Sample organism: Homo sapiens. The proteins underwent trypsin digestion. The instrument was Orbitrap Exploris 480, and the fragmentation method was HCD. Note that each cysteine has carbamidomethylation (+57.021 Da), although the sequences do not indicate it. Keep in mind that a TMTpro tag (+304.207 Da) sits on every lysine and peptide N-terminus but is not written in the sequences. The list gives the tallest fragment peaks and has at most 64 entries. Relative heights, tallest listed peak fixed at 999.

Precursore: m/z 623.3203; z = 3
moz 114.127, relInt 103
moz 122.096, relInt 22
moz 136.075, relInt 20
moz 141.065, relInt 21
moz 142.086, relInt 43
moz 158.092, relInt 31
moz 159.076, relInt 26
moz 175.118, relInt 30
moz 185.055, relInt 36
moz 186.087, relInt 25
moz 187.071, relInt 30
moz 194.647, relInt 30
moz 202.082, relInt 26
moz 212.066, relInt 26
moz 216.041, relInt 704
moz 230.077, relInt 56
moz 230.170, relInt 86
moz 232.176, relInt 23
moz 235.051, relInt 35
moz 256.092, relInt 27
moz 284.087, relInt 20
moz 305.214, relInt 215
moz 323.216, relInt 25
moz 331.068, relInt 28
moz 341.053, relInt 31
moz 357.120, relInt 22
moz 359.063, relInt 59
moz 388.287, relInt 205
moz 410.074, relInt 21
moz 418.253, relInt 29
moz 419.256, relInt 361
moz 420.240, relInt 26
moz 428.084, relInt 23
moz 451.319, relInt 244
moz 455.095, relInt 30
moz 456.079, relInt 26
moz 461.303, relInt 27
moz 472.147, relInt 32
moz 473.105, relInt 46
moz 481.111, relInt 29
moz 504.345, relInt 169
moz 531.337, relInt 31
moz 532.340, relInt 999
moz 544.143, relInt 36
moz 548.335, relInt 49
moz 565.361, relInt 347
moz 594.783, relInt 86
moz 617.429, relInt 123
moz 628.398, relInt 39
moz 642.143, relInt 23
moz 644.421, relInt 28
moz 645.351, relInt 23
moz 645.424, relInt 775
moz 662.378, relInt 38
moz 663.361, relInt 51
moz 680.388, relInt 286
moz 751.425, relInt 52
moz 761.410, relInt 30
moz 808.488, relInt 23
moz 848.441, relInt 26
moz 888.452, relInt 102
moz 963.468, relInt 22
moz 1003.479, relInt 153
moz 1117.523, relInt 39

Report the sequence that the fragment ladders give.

In neutral form, the 3+ precursor at m/z 623.3203 has a mass of 1866.939 Da.

Here is the y series, read from the C-terminus and starting from water plus a proton (19.018):
y1 451.319: +432.301 = K(+304.21)
y2 565.361: +114.042 = N
y3 680.388: +115.027 = D
y4 751.425: +71.037 = A
Last y ion to MH+: 1116.52 = residues left unassigned

Take a proton (1.007) as the start and read the b series from the N-terminus:
b1 419.256: +418.249 = N with the terminal +304.21
b2 532.340: +113.084 = L/I
b3 645.424: +113.084 = L/I
b4 888.452: +243.028 = Y(+79.97)
b5 1003.479: +115.027 = D
b6 1117.523: +114.044 = N

With a calculated mass of 1866.937 Da, NLIY(ph)DNADNK is the matched peptide. These steps cannot tell L from I.

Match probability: 0.99
Marked peaks: 136.075: imm Y, 158.092: NA-CO internal, 159.076: AD-CO internal, 186.087: NA internal, 187.071: AD internal, 202.082: DN-CO internal, 216.041: imm Y(ph), 230.077: DN internal, 305.214: intact tag, 331.068: Y(ph)D-CO internal, 357.120: IY(ph) internal, 359.063: Y(ph)D internal, 419.256: b1, 451.319: y1, 472.147: IY(ph)D internal, 473.105: Y(ph)DN internal, 504.345: a2, 532.340: b2, 544.143: Y(ph)DNA internal, 548.335: y2-NH3, 565.361: y2, 617.429: a3, 628.398: b3-NH3, 645.424: b3, 662.378: y3-H2O, 663.361: y3-NH3, 680.388: y3, 751.425: y4, 848.441: y5-NH3, 888.452: b4, 963.468: y6-NH3, 1003.479: b5, 1117.523: b6